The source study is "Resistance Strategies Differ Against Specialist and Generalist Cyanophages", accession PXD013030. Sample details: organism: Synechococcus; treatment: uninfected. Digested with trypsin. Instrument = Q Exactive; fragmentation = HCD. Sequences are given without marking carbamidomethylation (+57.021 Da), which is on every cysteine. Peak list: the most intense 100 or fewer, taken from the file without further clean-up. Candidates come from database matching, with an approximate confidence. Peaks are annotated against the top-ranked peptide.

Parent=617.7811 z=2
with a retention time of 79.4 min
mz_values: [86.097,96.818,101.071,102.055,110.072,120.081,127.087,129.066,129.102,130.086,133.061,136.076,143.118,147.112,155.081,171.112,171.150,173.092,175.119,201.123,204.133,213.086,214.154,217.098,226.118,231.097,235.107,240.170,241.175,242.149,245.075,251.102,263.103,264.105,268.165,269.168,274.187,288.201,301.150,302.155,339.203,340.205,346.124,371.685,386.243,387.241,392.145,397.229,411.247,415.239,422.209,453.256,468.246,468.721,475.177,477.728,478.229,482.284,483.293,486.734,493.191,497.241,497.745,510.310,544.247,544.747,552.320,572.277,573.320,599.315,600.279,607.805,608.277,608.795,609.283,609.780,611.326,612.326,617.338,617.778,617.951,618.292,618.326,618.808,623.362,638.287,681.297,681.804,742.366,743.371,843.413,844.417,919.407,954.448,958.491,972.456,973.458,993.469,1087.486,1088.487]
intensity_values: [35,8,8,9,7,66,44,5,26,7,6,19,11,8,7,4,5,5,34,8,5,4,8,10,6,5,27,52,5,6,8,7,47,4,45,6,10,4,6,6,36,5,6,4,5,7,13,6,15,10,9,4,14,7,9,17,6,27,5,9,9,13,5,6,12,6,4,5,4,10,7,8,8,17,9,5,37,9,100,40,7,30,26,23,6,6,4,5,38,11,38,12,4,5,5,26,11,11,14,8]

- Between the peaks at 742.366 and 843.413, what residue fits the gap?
  The gap is 101.047, which matches threonine (T), residue mass 101.048.

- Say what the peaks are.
  102.06 immonium E, 110.07 immonium H, 120.08 immonium F, 175.12 y1, 213.09 internal ET-H2O, 231.10 internal ET, 235.11 a2, 245.08 internal DE, 263.10 b2, 264.11 b2 iso1, 274.19 y2, 346.12 internal DET, 371.69 y6 2+, 392.15 b3, 411.25 y3, 422.21 y7 2+, 475.18 b4-H2O, 477.73 y8-H2O 2+, 478.23 y8-H2O 2+ iso1, 482.28 y4, 486.73 y8 2+, 493.19 b4, 544.25 y9 2+, 544.75 y9 2+ iso1, 611.33 y5, 612.33 y5 iso1, 617.78 parent 2+, 742.37 y6, 743.37 y6 iso1, 843.41 y7, 844.42 y7 iso1, 954.45 y8-H2O, 972.46 y8, 973.46 y8 iso1, 1087.49 y9, 1088.49 y9 iso1

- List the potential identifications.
  * FDETMEAHVR (very strong, 99%)

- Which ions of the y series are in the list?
  y1, y2, y3, y4, y5, y6, y7, y8 and y9.

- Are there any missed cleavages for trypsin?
  No missed cleavages.

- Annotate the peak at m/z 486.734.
  The ion at m/z 486.734 is y8 2+, corresponding to the last 8 residues (ETMEAHVR), charge 2+.